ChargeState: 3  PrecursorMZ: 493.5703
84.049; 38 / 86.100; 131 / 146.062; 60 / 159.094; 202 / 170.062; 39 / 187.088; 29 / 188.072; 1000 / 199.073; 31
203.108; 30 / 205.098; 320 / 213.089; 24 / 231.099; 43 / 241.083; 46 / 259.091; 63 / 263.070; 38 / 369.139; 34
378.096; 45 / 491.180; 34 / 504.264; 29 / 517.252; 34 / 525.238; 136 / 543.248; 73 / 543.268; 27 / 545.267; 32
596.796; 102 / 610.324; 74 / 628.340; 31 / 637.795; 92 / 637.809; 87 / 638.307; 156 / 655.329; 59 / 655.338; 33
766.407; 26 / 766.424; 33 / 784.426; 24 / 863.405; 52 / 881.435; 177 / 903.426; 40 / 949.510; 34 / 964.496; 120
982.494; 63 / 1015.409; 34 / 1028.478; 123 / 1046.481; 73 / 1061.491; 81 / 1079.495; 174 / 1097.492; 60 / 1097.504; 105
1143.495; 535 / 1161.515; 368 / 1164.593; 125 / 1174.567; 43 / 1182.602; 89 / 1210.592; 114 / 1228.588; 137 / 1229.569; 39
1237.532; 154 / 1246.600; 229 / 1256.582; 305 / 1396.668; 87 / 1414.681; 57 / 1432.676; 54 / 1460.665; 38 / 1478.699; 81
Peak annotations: {"y(1)": 205.098, "b(2)": 259.091, "b(4)": 543.248, "b(6)": 784.426, "b(8)": 1046.481, "b(9)": 1161.515, "b(10) 2+": 637.809, "b(2)-H2O": 241.083, "b(3)-H2O": 369.139, "b(4)-H2O": 525.238, "b(6)-H2O": 766.424, "b(7)-H2O": 881.435, "b(8)-CH4SO": 982.494, "b(8)-H2O": 1028.478, "b(9)-H2O": 1143.495, "b(10)-CH4SO": 1210.592, "b(10)-H2O": 1256.582, "a(2)": 231.099, "internal DM(ox)D": 378.096, "internal DM(ox)DL": 491.180, "W immonium": 159.094}
ID: EEQRIKDM(ox)DLW
Estimated probability: 0.99
Mods: oxidation on M8 | Chemical formula: C63H99N17O22S | Error: +1.3 ppm | Matched intensity: 42% | Neutral mass: 1477.689 Da

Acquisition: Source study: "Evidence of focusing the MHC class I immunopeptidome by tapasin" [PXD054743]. Sample: Homo sapiens. Experimental condition: strain: LCL 721.220; material: B-lymphoblast cell line; genotype: HLA-B*44:02 with tapasin; extract: MHC class I immunoaffinity purified peptides, acid eluted; fraction: 2. Enzyme: none (no digestion step). The experiment used TripleTOF 5600 as its mass spectrometer.